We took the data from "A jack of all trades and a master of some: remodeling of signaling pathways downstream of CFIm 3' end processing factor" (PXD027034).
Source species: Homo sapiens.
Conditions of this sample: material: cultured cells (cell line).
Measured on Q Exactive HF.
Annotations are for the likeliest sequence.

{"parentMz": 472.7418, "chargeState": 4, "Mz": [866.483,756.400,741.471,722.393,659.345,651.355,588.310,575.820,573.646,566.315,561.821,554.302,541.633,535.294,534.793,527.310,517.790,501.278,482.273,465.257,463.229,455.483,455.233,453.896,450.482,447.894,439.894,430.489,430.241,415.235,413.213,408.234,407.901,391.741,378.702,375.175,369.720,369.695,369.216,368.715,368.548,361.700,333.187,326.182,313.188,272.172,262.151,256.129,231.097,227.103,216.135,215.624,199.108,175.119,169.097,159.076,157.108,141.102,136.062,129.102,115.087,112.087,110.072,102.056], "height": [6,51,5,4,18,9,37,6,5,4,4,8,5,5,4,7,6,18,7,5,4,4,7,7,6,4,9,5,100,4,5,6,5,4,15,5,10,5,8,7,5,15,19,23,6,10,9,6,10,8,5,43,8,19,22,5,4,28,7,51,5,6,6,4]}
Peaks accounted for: y1 +R (175.12); y2 +S (262.15); y3 +A (333.19); y4 +P (430.24); y4^2 (215.62); y5 +A (501.28); y6 +S (588.31); y7 +A (659.35); y8 +P (756.40); y8^2 (378.70); y11^2 +PSK (534.79); b2 +AP (169.10); b13^3 (463.23); y1-H2O (157.11); y4-NH3 (413.21); y8-H2O^2 (369.70); y9-H2O (866.48); b7-H3PO4 (722.39); b7-H3PO4^2 (361.70); b10-H3PO4^2 (517.79); b11-H3PO4^2 (566.32); a2 (141.10); AS internal (159.08); PE-CO internal (199.11); SK internal (216.14); PE internal (227.10); PAS internal (256.13); PSK internal (313.19); Imm-E (102.06); Imm-R-NH3 (112.09); y11^2 isotope (535.29)
ID: APEKRAS[+79.9663]PSKPASAPASR
Probability correct: 98%
Modified residues: phosphorylation on S7
Matched intensity: 65%
Organism: Homo sapiens
Observed mass: 1886.938 Da
Residues the ladder does not order: A1-P2, E3-S7, P8-K10